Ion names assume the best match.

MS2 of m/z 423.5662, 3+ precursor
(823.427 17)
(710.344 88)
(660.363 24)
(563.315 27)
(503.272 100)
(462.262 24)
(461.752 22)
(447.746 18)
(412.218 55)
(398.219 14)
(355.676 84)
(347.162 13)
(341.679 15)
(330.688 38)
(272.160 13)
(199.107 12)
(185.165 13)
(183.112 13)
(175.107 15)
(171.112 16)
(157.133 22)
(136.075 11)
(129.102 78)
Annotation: 171.11 -> AV internal | 175.11 -> y2 | 272.16 -> VTA internal | 347.16 -> b6-NH3^2+ | 355.68 -> b6^2+ | 412.22 -> b7^2+ | 461.75 -> b8^2+ | 503.27 -> b9-H2O^2+ | 710.34 -> b6 | 823.43 -> b7
Candidate: KVETDHIVTAVG
Certainty: medium, 80%

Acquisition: The sample material stems from Mus musculus. Enzyme: trypsin. Precursors were fragmented using HCD; instrument: Q Exactive HF.